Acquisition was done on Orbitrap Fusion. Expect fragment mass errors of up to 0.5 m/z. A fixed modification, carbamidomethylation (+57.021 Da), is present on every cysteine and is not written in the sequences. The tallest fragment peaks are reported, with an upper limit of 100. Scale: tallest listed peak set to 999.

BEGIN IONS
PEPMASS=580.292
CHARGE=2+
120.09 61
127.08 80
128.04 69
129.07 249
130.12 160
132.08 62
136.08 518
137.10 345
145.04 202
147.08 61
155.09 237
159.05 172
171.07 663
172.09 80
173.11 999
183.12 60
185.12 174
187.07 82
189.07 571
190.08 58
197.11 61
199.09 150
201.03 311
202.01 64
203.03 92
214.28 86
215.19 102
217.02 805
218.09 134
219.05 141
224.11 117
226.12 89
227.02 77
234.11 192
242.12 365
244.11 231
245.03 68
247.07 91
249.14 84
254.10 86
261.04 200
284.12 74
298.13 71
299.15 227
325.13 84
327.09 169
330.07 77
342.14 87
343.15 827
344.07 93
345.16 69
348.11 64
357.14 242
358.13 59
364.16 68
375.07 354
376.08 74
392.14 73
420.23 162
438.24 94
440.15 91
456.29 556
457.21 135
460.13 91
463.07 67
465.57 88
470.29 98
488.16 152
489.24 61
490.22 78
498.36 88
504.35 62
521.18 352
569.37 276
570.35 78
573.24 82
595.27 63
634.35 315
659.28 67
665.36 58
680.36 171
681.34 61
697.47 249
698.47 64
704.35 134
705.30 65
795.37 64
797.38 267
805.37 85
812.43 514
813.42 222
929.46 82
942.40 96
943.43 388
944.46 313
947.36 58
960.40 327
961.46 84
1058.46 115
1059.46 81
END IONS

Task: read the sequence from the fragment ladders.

The neutral mass of the precursor (m/z 580.292, 2+) is 1158.569 Da.

Take water plus a proton (19.018) as the start and read the y series from the C-terminus:
y 155.09: +136.07 = residues left unassigned
y 242.12: +87.03 = S
y 343.15: +101.03 = T
y 456.29: +113.14 = L/I
y 569.37: +113.08 = L/I
y 697.47: +128.10 = K/Q
y 812.43: +114.96 = D
y 943.43: +131.00 = M
y 1058.46: +115.03 = D
Taking the last y ion from MH+ leaves 101.12 = T

b ladder, starting at 1.007 for a proton, read from the N-terminus:
b2 217.02: +216.01 = a gap consistent with D + T, or E + S
b3 348.11: +131.09 = M
b4 463.07: +114.96 = D
b6 704.35: +241.28 = a gap consistent with K/Q + L/I

These steps get as far as TDMD(K/Q)LLTS{136.07}, leaving the gaps open. L stands for leucine or isoleucine, which have the same mass.

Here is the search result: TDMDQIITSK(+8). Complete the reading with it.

The gap of 136.07 is K(+8), calculated 136.109.
The whole peptide comes to 1158.568 Da, against 1158.569 measured.

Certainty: 99%
Assigned peaks: {"155.09": "y1+", "242.12": "y2+", "343.15": "y3+", "456.29": "y4+", "569.37": "y5+", "697.47": "y6+", "812.43": "y7+", "943.43": "y8+", "1058.46": "y9+", "217.02": "b2+", "348.11": "b3+", "463.07": "b4+", "704.35": "b6+", "224.11": "y2-H2O+", "325.13": "y3-H2O+", "438.24": "y4-H2O+", "680.36": "y6-NH3+", "795.37": "y7-NH3+", "199.09": "b2-H2O+", "330.07": "b3-H2O+", "573.24": "b5-H2O+", "189.07": "a2+", "457.21": "y4+ iso1", "570.35": "y5+ iso1", "681.34": "y6-NH3+ iso1", "698.47": "y6+ iso1", "705.30": "b6+ iso1", "813.42": "y7+ iso1", "1059.46": "y9+ iso1"}